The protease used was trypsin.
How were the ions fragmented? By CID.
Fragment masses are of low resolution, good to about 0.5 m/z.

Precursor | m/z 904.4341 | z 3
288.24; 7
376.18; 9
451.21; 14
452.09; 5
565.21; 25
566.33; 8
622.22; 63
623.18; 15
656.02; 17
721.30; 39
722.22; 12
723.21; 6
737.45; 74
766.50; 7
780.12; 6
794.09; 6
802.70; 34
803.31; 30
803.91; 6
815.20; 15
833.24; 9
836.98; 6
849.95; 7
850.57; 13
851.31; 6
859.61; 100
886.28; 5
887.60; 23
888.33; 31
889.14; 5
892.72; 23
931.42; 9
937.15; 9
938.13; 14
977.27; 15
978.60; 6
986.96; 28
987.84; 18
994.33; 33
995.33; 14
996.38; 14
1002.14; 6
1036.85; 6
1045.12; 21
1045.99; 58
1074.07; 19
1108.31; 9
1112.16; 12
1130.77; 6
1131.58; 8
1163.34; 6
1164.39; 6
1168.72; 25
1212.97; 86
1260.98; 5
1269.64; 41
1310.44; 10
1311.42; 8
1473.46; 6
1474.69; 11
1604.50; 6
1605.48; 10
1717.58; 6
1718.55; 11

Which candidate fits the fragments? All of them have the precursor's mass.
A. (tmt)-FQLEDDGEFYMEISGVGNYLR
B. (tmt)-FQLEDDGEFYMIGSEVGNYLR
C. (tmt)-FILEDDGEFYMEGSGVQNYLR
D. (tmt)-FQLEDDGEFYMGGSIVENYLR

Option B, (tmt)-FQLEDDGEFYMIGSEVGNYLR. Ion types: b and y; matched: 11 for A, 14 for B, 5 for C and 9 for D.

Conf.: very high, 99%
Peak identities:
mz,ion
288.24,y2
451.21,y3
452.09,y3 M+1
565.21,y4
566.33,y4 M+1
622.22,y5
623.18,y5 M+1
721.30,y6
722.22,y6 M+1
737.45,b10²⁺
802.70,b11²⁺
833.24,y7-NH3
859.61,b12²⁺
888.33,b13²⁺
931.42,b14²⁺
986.96,b15-H2O²⁺
994.33,y9
995.33,y9 M+1
996.38,b15²⁺
1074.07,b17²⁺
1163.34,b8
1212.97,b19²⁺
1310.44,b9
1311.42,b9 M+1
1473.46,b10
1604.50,b11